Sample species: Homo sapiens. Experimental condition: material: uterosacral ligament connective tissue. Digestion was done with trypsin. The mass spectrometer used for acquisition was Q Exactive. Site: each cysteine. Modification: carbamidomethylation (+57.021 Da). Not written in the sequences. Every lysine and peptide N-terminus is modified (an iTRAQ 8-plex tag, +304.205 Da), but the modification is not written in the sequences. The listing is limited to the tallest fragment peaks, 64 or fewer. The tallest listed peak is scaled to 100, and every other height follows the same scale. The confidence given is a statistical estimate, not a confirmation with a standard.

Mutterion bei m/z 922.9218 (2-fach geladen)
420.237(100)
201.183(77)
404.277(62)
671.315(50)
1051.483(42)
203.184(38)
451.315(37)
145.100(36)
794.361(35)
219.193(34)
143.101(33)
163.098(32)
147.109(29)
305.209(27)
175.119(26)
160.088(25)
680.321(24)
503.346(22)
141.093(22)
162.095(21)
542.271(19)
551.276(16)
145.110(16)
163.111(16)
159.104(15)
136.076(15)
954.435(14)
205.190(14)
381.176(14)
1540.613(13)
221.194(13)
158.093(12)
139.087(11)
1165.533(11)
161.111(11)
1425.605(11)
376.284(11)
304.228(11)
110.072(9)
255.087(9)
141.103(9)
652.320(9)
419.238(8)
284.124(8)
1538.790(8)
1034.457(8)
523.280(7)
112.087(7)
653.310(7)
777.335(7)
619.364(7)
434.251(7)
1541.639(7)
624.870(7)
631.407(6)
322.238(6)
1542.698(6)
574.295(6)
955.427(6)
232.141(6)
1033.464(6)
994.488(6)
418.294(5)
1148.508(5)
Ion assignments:
mz,ion
175.12,y1 +R
232.14,y2 +G
542.27,y4 +YF
671.32,y5 +E
954.44,y8 +PAD
1051.48,y9 +P
1165.53,y10 +N
1425.61,y12 +ME
420.24,b1 +D
551.28,b2 +M
680.32,b3 +E
794.36,b4 +N
158.09,y1-NH3
653.31,y5-H2O
1033.46,y9-H2O
1034.46,y9-NH3
1148.51,y10-NH3
777.34,b4-NH3
523.28,a2
652.32,a3
284.12,int. PAD
381.18,int. PPAD
112.09,imm. R-NH3
136.08,imm. Y
305.21,whole tag
Sequence: DMENPPADEYFGR (99%)
Molecular formula: C73[13C]7H117N20[15N]O27S
Theoretical neutral mass: 1843.8354 Da
Precursor mass error: -3.4 ppm
Protein: Lipoma-preferred partner (LPP, Q93052)
Organism: Homo sapiens
Cleavage: one end was not made by the enzyme
Stretches of unproven order: P6-D8, Y10-F11